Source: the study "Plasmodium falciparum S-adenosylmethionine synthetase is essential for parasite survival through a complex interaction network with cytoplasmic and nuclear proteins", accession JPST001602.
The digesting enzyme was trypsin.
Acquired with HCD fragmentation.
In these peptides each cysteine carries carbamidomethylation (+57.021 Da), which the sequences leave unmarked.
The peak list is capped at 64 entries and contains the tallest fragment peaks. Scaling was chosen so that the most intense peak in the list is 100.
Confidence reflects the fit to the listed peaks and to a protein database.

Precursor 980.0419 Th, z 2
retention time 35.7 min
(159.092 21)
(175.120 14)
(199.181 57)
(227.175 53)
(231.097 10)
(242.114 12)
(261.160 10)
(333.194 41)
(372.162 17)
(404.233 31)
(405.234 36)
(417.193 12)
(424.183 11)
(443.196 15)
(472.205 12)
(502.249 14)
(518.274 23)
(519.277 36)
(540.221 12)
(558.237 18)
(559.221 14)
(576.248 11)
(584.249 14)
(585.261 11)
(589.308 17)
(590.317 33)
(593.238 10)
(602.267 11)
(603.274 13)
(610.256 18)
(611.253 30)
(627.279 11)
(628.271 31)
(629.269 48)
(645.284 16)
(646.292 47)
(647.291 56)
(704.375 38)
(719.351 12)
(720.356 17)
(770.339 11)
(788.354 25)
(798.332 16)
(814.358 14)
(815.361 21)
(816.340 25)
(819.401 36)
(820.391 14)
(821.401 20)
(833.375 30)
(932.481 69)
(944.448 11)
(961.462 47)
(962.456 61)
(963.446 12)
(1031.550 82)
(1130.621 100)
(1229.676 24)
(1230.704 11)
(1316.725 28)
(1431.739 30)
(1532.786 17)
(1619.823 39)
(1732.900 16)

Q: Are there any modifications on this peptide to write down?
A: None to report.

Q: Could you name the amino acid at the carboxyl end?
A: Arginine, written R.

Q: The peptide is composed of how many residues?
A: The peptide has 18 residues.

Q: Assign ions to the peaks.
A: y1 (175.120); y5 (590.317); y6 (704.375); y7 (819.401); y8 (932.481); y9 (1031.550); y10 (1130.621); y11 (1229.676); y12 (1316.725); y13 (1431.739); y14 (1532.786); y15 (1619.823); y16 (1732.900); b2 (227.175); a2 (199.181)

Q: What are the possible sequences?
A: {"LILSTDSVVVIDNTSLNR": "99%"}

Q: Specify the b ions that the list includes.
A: b2.

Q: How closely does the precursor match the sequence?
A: theoretical_mz=980.0415; error=+0.4 ppm.

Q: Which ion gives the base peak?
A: The ion y10 gives the peak at m/z 1130.621; it corresponds to the last 10 residues (VVIDNTSLNR), charge 1+.